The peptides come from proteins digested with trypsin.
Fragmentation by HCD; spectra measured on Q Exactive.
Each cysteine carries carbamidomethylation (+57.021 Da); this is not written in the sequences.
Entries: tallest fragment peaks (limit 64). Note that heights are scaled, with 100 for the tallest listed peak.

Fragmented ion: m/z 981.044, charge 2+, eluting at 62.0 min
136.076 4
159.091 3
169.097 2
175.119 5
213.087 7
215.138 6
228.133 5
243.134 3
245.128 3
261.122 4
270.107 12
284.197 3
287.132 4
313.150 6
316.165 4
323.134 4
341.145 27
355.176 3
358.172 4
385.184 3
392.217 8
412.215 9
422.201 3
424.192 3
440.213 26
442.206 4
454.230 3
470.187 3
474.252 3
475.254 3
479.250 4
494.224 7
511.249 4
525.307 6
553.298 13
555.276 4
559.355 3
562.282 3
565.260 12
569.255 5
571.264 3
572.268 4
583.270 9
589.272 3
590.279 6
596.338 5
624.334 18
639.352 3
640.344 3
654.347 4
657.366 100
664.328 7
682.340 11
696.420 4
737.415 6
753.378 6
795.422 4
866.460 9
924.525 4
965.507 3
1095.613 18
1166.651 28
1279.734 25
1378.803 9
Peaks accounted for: y1 +R (175.119), y6 (657.366), y10 (1095.613), y11 +A (1166.651), y12 +I (1279.734), y13 +V (1378.803), b2 +EL (243.134), b6 (583.270), b7 +V (682.340), b8 +I (795.422), b9 +A (866.460), y6-H2O (639.352), y6-NH3 (640.344), y9-NH3 (965.507), b5-H2O (494.224), b6-H2O (565.260), b7-H2O (664.328), a2 (215.138), a6 (555.276), a7 (654.347), internal PD (213.087), internal NL (228.133), internal PDG (270.107), internal AVI (284.197), internal PTN (313.150), internal PDGA (341.145), internal PDGAV (440.213), internal PDGAVI (553.298)
Candidates:
* ELPDGAVIAIPLDPTNLGR: probable
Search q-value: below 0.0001; Neutral mass: 1960.073 Da